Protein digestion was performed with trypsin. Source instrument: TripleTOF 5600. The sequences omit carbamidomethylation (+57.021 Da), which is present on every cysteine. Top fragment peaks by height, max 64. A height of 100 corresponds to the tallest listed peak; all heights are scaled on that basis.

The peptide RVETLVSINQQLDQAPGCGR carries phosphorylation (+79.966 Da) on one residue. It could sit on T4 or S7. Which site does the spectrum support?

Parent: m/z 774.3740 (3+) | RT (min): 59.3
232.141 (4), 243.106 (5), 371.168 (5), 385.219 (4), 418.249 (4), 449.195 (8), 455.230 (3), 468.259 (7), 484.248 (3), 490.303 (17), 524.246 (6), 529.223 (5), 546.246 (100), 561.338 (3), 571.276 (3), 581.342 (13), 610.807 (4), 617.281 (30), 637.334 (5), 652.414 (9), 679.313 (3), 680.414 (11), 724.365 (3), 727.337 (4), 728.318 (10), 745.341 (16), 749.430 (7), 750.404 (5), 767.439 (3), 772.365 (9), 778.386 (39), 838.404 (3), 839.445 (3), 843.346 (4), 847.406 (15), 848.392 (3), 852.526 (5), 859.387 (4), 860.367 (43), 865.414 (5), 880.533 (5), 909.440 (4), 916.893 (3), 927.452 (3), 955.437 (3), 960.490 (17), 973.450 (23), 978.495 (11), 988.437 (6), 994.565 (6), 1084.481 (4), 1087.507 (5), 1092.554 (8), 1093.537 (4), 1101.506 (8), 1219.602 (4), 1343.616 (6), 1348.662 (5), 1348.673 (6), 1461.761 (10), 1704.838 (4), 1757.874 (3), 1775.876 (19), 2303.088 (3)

Modification at T4 explains b_5 at 679.313, y_14²⁺ at 772.365 and b_6 at 778.386; modification at S7 does not. The modification lies on T4, hence RVET(+79.97)LVSINQQLDQAPGCGR.

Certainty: confident
Peak labels: {"232.141": "y_2", "371.168": "int(NQQ)", "385.219": "b_3", "449.195": "y_4", "468.259": "b_4-H3PO4", "484.248": "int(INQQ)", "529.223": "y_5-NH3", "546.246": "y_5", "581.342": "b_5-H3PO4", "610.807": "b_10²⁺", "617.281": "y_6", "679.313": "b_5", "680.414": "b_6-H3PO4", "728.318": "y_7-NH3", "745.341": "y_7", "767.439": "b_7-H3PO4", "772.365": "y_14²⁺", "778.386": "b_6", "839.445": "b_15-H3PO4²⁺", "843.346": "y_8-NH3", "847.406": "b_7-H2O", "848.392": "b_7-NH3", "860.367": "y_8", "865.414": "b_7", "880.533": "b_8-H3PO4", "955.437": "y_9-H2O", "960.490": "b_8-H2O", "973.450": "y_9", "978.495": "b_8", "994.565": "b_9-H3PO4", "1084.481": "y_10-NH3", "1092.554": "b_9", "1101.506": "y_10", "1343.616": "y_12", "1348.662": "b_11", "1461.761": "b_12", "1704.838": "b_14", "1757.874": "b_15-H2O", "1775.876": "b_15"}